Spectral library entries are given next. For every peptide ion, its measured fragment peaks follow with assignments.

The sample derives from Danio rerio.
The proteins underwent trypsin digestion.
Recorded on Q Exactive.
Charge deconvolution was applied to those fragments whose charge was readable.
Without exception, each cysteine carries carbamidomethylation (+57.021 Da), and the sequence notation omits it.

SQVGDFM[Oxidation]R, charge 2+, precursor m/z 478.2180
101.071 163 imm Q
105.066 629
110.072 375
115.087 67
120.081 323 imm F
126.092 86
129.102 538
130.086 256
136.076 386
141.066 67
143.118 120
147.113 794
175.119 271 y1
181.061 242
186.088 149
189.098 100
191.117 280
199.071 134 b2-NH3
213.033 187
216.098 999 b2
219.112 663
223.156 78
233.133 70
251.150 86
260.197 914
270.145 84
300.130 83
332.196 160
405.225 144 y3-CH4SO
407.265 91
444.256 461
469.222 118 y3
557.339 209
577.274 405 y5-CH4SO
629.330 66
641.269 423 y5
656.406 197
676.341 759 y6-CH4SO
705.367 135
740.341 475 y6
P(correct): 0.98

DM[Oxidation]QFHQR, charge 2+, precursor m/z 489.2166
101.071 426 imm Q
102.055 269
110.072 500 imm H
112.087 173 imm R-NH3
117.066 282
120.081 418 imm F
129.103 769
130.086 502
136.076 344
145.061 242
147.113 974
157.134 712
171.077 778
175.119 708 y1
182.045 586
185.128 211
187.144 288
199.071 410 b2-CH4SO
199.180 233
201.124 624
202.083 211
215.139 254
219.080 274
229.118 321
260.197 392
263.069 286 b2
303.178 628 y2
349.179 172
349.673 280 y5-NH3++
440.236 999 y3
448.702 217
587.304 918 y4
603.298 314
698.338 220 y5-NH3
715.364 726 y5
748.421 415
792.366 365
798.397 380 y6-CH4SO
913.426 588
977.421 343 precursor
P(correct): 0.99